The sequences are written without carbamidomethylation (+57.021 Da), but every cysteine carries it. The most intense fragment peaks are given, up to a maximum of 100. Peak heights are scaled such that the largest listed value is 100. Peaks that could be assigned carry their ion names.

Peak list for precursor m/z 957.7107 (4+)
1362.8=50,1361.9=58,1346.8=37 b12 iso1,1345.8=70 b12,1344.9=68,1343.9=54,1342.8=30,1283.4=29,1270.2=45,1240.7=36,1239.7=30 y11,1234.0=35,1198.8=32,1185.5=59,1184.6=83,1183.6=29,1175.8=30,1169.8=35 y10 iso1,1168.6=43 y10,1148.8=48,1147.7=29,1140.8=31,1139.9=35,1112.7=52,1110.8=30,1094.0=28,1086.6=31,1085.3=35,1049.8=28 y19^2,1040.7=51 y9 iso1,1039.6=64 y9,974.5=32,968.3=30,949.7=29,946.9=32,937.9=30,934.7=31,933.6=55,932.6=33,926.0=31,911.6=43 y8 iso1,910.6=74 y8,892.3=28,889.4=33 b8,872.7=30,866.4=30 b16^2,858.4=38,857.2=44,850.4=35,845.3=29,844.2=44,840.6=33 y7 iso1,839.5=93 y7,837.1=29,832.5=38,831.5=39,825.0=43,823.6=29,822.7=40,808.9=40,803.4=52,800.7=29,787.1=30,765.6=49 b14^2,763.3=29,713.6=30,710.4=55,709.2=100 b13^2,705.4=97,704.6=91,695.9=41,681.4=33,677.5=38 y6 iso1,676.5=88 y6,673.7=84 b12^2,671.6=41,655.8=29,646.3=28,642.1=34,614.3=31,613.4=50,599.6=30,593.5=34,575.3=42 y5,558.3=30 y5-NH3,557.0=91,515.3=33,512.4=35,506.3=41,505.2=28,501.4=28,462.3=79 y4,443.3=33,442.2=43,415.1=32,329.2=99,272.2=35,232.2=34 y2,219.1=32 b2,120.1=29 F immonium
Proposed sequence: AM[+15.9949]ASINERPVIFALSNPTAQAECTAEEAYTLTEGR, probability 0.99
Formula: C162H259N45O58S2
Calculated monoisotopic mass: 3826.8142 Da
Explained intensity: 30%
Cleavages seen: 15 of 34
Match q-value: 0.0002

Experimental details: Protease: trypsin. Spectra were acquired on Orbitrap Eclipse. The fragment scans are low resolution (about ±0.5 m/z).